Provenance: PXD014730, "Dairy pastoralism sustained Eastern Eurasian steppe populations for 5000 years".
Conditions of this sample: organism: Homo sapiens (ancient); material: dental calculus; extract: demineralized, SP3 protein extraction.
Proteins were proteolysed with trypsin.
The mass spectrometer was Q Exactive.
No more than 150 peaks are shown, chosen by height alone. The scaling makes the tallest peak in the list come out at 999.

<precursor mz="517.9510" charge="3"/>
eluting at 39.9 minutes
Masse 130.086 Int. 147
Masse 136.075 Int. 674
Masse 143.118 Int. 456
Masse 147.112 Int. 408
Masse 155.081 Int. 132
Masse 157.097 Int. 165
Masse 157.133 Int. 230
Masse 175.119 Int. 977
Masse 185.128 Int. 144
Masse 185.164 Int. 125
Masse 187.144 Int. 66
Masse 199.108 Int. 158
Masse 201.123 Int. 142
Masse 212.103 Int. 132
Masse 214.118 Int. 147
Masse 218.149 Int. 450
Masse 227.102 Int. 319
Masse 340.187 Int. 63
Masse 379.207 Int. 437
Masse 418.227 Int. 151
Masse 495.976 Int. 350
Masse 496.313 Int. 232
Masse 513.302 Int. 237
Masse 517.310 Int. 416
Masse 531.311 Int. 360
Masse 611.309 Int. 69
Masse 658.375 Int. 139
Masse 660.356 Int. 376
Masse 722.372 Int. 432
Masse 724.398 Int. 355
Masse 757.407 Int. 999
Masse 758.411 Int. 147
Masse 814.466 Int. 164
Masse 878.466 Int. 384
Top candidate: LGKVDPNAPEIAEAK - 99%
Mods: none
Molecular formula: C68H114N18O23
Monoisotopic mass: 1550.8304 Da
Mass error: +0.5 ppm
Explained intensity: 56%
Bond coverage: 8 of 14
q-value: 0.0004
Observed mass: 1550.831 Da
Marked peaks:
y1-NH3	130.086
a2	143.118
y1	147.112
int. IA-CO	157.133
int. IA	185.128
int. PE-CO	199.108
y2-NH3	201.123
int. PN	212.103
y2	218.149
int. PE	227.102
int. PEI	340.187
y7^2	379.207
y4	418.227
b5	513.302
y5	531.311
y6	660.356
b7	724.398
y7	757.407
y7 iso1	758.411